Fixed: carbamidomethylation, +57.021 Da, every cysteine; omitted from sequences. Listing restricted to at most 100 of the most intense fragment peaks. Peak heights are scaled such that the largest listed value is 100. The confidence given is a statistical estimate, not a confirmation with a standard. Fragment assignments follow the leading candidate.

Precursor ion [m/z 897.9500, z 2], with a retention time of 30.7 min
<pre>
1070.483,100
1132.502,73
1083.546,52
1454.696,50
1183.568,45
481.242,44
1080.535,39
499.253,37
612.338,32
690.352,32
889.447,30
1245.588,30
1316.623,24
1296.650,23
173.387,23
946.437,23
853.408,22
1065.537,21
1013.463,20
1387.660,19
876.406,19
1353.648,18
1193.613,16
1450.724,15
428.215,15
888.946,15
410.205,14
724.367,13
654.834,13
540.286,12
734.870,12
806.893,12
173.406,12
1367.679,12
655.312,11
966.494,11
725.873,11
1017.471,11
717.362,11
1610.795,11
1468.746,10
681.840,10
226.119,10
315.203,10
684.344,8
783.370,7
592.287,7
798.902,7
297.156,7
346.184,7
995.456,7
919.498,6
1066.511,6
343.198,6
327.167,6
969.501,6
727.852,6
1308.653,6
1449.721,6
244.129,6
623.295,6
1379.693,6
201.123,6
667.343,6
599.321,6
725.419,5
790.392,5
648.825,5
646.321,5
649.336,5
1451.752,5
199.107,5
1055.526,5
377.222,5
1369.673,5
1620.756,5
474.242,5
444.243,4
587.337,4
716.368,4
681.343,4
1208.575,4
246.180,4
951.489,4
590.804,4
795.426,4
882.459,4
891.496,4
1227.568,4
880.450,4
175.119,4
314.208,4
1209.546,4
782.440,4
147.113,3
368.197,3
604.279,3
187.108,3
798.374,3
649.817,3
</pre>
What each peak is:
- y1 +R, 175.119
- y3 +GN, 346.184
- y4 +Q, 474.242
- y6 +EL, 716.368
- y7 +C, 876.406
- y8 +H, 1013.463
- y9 +G, 1070.483
- y10 +I, 1183.568
- y10^2+, 592.287
- y11 +L, 1296.650
- y11^2+, 648.825
- y12 +A, 1367.679
- y12^2+, 684.344
- y13 +T, 1468.746
- y13^2+, 734.870
- y14^2+ +Q, 798.902
- b2 +[Formyl]-AV, 199.107
- b3 +Q, 327.167
- b4 +T, 428.215
- b5 +A, 499.253
- b6 +L, 612.338
- b7 +I, 725.419
- b8 +G, 782.440
- b9 +H, 919.498
- b11 +CE, 1208.575
- b13 +LQ, 1449.721
- y8-18, 995.456
- y13-18, 1450.724
- y13-18^2+, 725.873
- y14-17^2+, 790.392
- b4-18, 410.205
- b5-18, 481.242
- precursor-18^2+, 888.946
- precursor-17^2+, 889.447
Proposed peptide: [Formyl]-AVQTALIGHCELQGNR
P(correct): 85%
Alternatives: nothing close
Mods: formylation on the N-terminus | Formula: C74H123N25O25S | Calculated mass: 1793.8843 Da | Error: +0.7 ppm | Intensity explained: 42% | Bonds covered: 13 of 15 | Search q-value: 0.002 | Species: Ferrimicrobium acidiphilum | Residues the ladder does not order: A1-V2, G14-N15

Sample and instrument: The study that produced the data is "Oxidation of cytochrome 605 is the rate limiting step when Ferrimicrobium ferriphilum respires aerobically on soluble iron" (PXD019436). The material is from Ferrimicrobium acidiphilum DSM 19497. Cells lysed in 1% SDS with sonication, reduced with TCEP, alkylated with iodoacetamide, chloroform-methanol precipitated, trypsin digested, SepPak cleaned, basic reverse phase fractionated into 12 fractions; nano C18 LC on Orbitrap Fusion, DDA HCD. Sample details: run type: fraction series; strain: DSM 19497; material: cells; fraction: basic reverse phase fraction 09. Digest: trypsin. Fragmentation by HCD; spectra measured on Orbitrap Fusion.